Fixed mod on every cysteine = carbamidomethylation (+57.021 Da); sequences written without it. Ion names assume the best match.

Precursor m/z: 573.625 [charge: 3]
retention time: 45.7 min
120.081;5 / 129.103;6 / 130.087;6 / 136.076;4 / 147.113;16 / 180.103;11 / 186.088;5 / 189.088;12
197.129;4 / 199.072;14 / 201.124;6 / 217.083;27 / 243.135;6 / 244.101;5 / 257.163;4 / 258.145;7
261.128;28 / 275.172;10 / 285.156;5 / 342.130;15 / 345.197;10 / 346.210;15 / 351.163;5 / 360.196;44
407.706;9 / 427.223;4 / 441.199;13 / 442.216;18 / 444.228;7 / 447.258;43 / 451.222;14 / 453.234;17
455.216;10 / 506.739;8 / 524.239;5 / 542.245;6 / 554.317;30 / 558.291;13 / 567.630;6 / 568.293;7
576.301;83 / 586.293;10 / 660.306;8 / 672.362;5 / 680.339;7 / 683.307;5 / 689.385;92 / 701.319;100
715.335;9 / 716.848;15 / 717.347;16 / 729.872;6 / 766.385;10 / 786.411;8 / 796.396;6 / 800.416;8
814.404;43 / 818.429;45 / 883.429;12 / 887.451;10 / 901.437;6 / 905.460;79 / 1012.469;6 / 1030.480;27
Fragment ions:
ion	m/z
y1-H2O	129.10
y1-NH3	130.09
y1	147.11
internal SE-CO	189.09
b2-CH4SO	197.13
internal SE-H2O	199.07
internal IS	201.12
internal SE	217.08
internal EL	243.14
y2-H2O	257.16
y2-NH3	258.15
b2	261.13
y2	275.17
internal PED	342.13
y6²⁺	345.20
y3	346.21
b3	360.20
internal VPED	441.20
y8-H2O²⁺	444.23
y4	447.26
y8²⁺	453.23
internal PEDI	455.22
internal PEDIS	542.25
y5-H2O	558.29
y5	576.30
b5	586.29
y6-NH3	672.36
y12²⁺	680.34
b6-H2O	683.31
y6	689.39
b6	701.32
y13²⁺	729.87
a7	786.41
b7-H2O	796.40
y7-H2O	800.42
b7	814.40
y7	818.43
b8-H2O	883.43
y8-H2O	887.45
b8	901.44
y8	905.46
b9-H2O	1012.47
b9	1030.48
Candidate sequences:
- LM[Oxidation]VPEDISELETAQK, probability 99%
Modified residues: oxidation on M2; Calculated monoisotopic mass: 1717.8444 Da; Matched intensity: 82%; Cleavages seen: 12 of 14; Source protein: Adenylate kinase 8 (AK8, Q96MA6); Residues: 204-218; Species: Homo sapiens; Neutral mass: 1717.853 Da; Order taken from the database: L1-M2, P4-E5

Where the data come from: organism=Homo sapiens. The proteins underwent trypsin digestion. Note that fragmentation was by HCD.